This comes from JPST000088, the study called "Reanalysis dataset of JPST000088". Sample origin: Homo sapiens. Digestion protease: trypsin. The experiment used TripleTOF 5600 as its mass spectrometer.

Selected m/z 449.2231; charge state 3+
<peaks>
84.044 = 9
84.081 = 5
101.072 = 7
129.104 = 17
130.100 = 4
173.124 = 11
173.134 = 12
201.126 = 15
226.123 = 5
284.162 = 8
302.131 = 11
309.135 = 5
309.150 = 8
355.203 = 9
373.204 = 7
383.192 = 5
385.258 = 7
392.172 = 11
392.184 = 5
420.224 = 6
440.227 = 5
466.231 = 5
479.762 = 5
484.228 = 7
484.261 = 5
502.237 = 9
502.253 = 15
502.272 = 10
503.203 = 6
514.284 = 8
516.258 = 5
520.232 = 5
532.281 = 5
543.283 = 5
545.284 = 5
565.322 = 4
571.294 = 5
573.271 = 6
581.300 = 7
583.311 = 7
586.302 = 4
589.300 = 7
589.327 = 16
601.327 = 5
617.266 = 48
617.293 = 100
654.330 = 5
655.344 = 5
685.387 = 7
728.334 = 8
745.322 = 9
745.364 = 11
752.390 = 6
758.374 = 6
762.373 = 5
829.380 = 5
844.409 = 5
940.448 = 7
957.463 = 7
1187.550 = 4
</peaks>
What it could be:
1. TVTAEVQPQC[Carbamidomethyl]GR: 99%
Modified residues: carbamidomethylation on C10
Backbone bonds with an ion: 7 of 11
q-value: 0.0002
Source protein: Prolyl 3-hydroxylase 1 (P3H1, Q32P28)
Location: 636-647
Order taken from the database: T1-V2, T3-A4, C10-R12
Peaks accounted for:
<peaks>
84.044 = 9 (E-H2O immonium)
84.081 = 5 (unknown)
101.072 = 7 (Q immonium)
129.104 = 17 (unknown)
130.100 = 4 (unknown)
173.124 = 11 (unknown)
173.134 = 12 (unknown)
201.126 = 15 (b2)
226.123 = 5 (unknown)
284.162 = 8 (b3-H2O)
302.131 = 11 (unknown)
309.135 = 5 (unknown)
309.150 = 8 (y5++)
355.203 = 9 (b4-H2O)
373.204 = 7 (b4)
383.192 = 5 (unknown)
385.258 = 7 (unknown)
392.172 = 11 (y3)
392.184 = 5 (unknown)
420.224 = 6 (unknown)
440.227 = 5 (unknown)
466.231 = 5 (unknown)
479.762 = 5 (unknown)
484.228 = 7 (unknown)
484.261 = 5 (unknown)
502.237 = 9 (unknown)
502.253 = 15 (b5)
502.272 = 10 (unknown)
503.203 = 6 (y4-NH3)
514.284 = 8 (unknown)
516.258 = 5 (unknown)
520.232 = 5 (y4)
532.281 = 5 (unknown)
543.283 = 5 (unknown)
545.284 = 5 (unknown)
565.322 = 4 (unknown)
571.294 = 5 (unknown)
573.271 = 6 (y10++)
581.300 = 7 (unknown)
583.311 = 7 (b6-H2O)
586.302 = 4 (unknown)
589.300 = 7 (unknown)
589.327 = 16 (unknown)
601.327 = 5 (b6)
617.266 = 48 (unknown)
617.293 = 100 (y5)
654.330 = 5 (unknown)
655.344 = 5 (unknown)
685.387 = 7 (unknown)
728.334 = 8 (unknown)
745.322 = 9 (unknown)
745.364 = 11 (unknown)
752.390 = 6 (unknown)
758.374 = 6 (unknown)
762.373 = 5 (unknown)
829.380 = 5 (unknown)
844.409 = 5 (y7)
940.448 = 7 (unknown)
957.463 = 7 (unknown)
1187.550 = 4 (unknown)
</peaks>